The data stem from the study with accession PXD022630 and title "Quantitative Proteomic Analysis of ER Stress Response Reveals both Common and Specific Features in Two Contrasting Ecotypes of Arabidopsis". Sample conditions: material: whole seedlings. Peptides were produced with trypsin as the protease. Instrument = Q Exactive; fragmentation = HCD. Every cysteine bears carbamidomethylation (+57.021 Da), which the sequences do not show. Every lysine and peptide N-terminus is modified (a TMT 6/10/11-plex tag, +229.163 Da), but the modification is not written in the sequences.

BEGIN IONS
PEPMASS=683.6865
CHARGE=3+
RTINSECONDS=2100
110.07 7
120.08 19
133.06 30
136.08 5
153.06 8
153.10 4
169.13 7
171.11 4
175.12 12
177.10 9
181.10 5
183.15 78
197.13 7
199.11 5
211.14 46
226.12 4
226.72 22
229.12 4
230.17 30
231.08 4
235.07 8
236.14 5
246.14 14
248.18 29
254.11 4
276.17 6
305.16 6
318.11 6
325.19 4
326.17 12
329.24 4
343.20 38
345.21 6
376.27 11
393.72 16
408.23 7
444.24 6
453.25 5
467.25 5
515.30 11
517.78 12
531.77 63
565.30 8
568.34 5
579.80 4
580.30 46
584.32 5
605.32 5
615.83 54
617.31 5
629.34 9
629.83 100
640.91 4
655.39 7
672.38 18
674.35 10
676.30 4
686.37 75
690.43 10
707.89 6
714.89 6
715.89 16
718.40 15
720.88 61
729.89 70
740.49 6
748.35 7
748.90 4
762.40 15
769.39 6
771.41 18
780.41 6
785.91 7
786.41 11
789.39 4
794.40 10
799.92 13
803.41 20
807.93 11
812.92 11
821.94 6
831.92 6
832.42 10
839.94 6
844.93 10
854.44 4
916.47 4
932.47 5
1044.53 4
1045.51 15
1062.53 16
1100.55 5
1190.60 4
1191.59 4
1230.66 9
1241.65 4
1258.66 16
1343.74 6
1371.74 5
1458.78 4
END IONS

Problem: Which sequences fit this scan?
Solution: GIDRDFEPVLSM[Oxidation]TPLN (99%)

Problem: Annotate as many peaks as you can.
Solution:
  120.08 F immonium
  133.06 y1
  169.13 PV-CO internal
  171.11 TP-CO internal
  181.10 TP-H2O internal
  183.15 PL-CO internal
  197.13 PV internal
  199.11 TP internal
  211.14 PL internal
  229.12 y2-NH3
  230.17 intact tag
  235.07 SM[Oxidation] internal
  246.14 y2
  325.19 y3-H2O
  326.17 y3-NH3
  343.20 y3
  393.72 b5++
  444.24 y4
  467.25 b6++
  515.30 b3
  531.77 b7++
  580.30 b8++
  629.83 b9++
  686.37 b10++
  720.88 b11-H2O++
  729.89 b11++
  769.39 b5-NH3
  794.40 b12-H2O++
  803.41 b12++
  844.93 b13-H2O++
  916.47 b6-NH3
  1044.53 b7-H2O
  1045.51 b7-NH3
  1062.53 b7
  1230.66 a9
  1258.66 b9
  1343.74 a10
  1371.74 b10
  1458.78 b11

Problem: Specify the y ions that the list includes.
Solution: y1, y2, y3 and y4.

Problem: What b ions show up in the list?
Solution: b3, b5, b6, b7, b8, b9, b10, b11 and b12.

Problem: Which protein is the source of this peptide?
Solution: Photosystem II CP43 reaction center protein (psbC, P56778), residues 458 to 473.